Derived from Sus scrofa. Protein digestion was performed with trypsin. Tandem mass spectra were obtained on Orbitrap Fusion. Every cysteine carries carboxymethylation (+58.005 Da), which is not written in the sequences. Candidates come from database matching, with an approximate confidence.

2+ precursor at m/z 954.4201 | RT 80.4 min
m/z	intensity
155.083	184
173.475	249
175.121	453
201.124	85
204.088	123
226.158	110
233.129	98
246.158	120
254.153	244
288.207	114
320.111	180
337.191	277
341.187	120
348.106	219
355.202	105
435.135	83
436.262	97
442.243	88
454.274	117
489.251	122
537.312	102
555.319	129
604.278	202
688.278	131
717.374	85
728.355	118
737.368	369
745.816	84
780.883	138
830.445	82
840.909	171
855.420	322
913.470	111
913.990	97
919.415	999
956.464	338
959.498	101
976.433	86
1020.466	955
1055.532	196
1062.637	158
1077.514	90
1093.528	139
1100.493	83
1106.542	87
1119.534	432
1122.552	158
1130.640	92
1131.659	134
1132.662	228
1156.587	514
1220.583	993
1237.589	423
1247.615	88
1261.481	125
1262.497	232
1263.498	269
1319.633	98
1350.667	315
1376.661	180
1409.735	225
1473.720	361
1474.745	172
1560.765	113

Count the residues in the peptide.
A total of 16 residues.

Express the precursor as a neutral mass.
Mass (neutral) 1906.826 Da, computed as (m/z − 1.00728) × 2.

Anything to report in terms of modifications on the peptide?
Yes. To report: oxidation on M12.

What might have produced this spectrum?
{"CWSPGVTVTPEM(ox)CPIR": "almost certain, 99%"}

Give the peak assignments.
mz,ion
155.083,internal PG
175.121,y1
201.124,internal VT
254.153,internal PGV
288.207,y2
320.111,a2
341.187,internal SPGV
348.106,b2
355.202,internal PGVT
435.135,b3
454.274,internal PGVTV
555.319,internal PGVTVT
688.278,b6
728.355,y13-H2O^2
737.368,y13^2
780.883,y14^2
919.415,y7
956.464,y8-CH4SO
1020.466,y8
1055.532,y9-CH4SO
1119.534,y9
1156.587,y10-CH4SO
1220.583,y10
1319.633,y11
1376.661,y12
1409.735,y13-CH4SO
1473.720,y13
1560.765,y14
Further peaks fit a co-eluting peptide: AEDGSVIDYELIDQDAR (2+), giving y2 246.158, y4 489.251, y5 604.278, y7 830.445, y8 959.498, y9 1122.552, y10 1237.589, y11 1350.667